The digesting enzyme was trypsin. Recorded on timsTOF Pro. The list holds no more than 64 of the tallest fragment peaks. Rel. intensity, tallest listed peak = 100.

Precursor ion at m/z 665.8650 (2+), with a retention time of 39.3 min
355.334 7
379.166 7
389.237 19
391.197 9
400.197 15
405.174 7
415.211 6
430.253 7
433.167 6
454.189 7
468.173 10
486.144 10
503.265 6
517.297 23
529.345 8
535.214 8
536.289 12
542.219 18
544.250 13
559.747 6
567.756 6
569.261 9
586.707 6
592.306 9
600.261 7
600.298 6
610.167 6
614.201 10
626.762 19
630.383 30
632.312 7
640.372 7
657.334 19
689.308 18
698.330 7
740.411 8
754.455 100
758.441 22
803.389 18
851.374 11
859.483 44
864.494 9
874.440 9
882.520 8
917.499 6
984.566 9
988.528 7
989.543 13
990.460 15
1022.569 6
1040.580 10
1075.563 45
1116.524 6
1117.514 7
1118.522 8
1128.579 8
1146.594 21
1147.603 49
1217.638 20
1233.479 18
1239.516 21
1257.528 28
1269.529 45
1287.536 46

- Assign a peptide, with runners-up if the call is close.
  1. LAASETQIQELK - 99%

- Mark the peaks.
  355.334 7 ?
379.166 7 ?
389.237 19 y3
391.197 9 ?
400.197 15 ?
405.174 7 ?
415.211 6 ?
430.253 7 y7++
433.167 6 ?
454.189 7 ?
468.173 10 ?
486.144 10 ?
503.265 6 ?
517.297 23 y4
529.345 8 ?
535.214 8 ?
536.289 12 ?
542.219 18 ?
544.250 13 ?
559.747 6 ?
567.756 6 ?
569.261 9 ?
586.707 6 ?
592.306 9 ?
600.261 7 ?
600.298 6 ?
610.167 6 ?
614.201 10 ?
626.762 19 ?
630.383 30 y5
632.312 7 ?
640.372 7 ?
657.334 19 ?
689.308 18 ?
698.330 7 ?
740.411 8 ?
754.455 100 ?
758.441 22 y6
803.389 18 ?
851.374 11 ?
859.483 44 y7
864.494 9 ?
874.440 9 ?
882.520 8 ?
917.499 6 ?
984.566 9 ?
988.528 7 y8
989.543 13 ?
990.460 15 ?
1022.569 6 ?
1040.580 10 ?
1075.563 45 y9
1116.524 6 ?
1117.514 7 ?
1118.522 8 ?
1128.579 8 y10-H2O
1146.594 21 y10
1147.603 49 ?
1217.638 20 y11
1233.479 18 ?
1239.516 21 ?
1257.528 28 ?
1269.529 45 ?
1287.536 46 ?
Further peaks fit a co-eluting peptide: EYGTQPQLQIR (2+, m/z 666.85): y4 529.345, y6 754.455, y7 882.520, y9 1040.580